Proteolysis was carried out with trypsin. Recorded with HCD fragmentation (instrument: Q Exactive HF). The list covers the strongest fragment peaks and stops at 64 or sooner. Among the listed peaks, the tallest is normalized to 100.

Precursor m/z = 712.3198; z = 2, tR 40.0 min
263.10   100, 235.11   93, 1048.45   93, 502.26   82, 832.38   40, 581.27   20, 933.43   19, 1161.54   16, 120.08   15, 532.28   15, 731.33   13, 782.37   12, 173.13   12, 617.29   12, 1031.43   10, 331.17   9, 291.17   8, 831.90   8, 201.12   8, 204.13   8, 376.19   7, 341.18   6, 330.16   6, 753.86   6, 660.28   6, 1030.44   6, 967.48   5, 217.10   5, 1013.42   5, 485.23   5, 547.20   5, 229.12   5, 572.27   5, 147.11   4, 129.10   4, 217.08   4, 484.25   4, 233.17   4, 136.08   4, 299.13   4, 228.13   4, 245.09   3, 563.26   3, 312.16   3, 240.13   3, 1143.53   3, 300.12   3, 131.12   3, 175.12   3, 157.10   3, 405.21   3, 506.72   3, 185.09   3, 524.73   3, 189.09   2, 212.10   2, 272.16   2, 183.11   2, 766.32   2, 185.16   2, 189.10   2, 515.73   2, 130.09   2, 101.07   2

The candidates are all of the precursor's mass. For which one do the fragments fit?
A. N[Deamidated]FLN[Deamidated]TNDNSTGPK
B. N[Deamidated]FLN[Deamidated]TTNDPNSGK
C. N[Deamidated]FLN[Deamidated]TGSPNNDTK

B
The number of matched b and y ions is 9 for A, 15 for B and 9 for C.

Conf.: 0.98
Peak identities:
120.08	imm F
129.10	y1-H2O
130.09	y1-NH3
147.11	y1
189.09	internal N[Deamidated]T-CO
201.12	internal LN[Deamidated]-CO
204.13	y2
212.10	internal PN
217.08	internal N[Deamidated]T
229.12	internal LN[Deamidated]
235.11	a2
245.09	b2-H2O
263.10	b2
291.17	y3
299.13	internal PNS
312.16	internal LN[Deamidated]T-H2O
330.16	internal LN[Deamidated]T
376.19	b3
405.21	y4
484.25	y5-H2O
485.23	y5-NH3
502.26	y5
515.73	y10-H2O++
524.73	y10++
572.27	y11-H2O++
581.27	y11++
617.29	y6
731.33	y7
832.38	y8
933.43	y9
1030.44	y10-H2O
1031.43	y10-NH3
1048.45	y10
1143.53	y11-H2O
1161.54	y11